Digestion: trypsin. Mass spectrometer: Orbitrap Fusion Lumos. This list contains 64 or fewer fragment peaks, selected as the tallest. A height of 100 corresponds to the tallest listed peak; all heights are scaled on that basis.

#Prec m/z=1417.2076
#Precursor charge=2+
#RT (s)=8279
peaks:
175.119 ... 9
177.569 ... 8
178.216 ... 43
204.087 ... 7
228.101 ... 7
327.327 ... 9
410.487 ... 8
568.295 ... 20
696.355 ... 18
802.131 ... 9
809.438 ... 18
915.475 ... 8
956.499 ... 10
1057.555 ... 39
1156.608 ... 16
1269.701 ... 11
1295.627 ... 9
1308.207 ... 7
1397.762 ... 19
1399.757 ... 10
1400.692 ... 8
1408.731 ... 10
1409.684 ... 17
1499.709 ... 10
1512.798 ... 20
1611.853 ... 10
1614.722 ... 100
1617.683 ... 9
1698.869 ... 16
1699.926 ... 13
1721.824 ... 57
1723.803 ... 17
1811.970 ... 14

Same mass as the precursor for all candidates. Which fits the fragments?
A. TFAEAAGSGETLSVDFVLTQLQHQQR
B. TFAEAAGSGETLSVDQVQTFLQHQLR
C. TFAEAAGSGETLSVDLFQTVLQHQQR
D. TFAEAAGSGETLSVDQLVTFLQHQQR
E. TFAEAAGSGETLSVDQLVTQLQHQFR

Candidate D.

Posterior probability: 0.99
Peak labels: 1057.555: y8; 1512.798: y12; 568.295: y4; 1397.762: y11; 696.355: y5; 809.438: y6; 1698.869: y14; 1156.608: y9; 1811.970: y15; 1269.701: y10; 1611.853: y13; 956.499: y7; 175.119: y1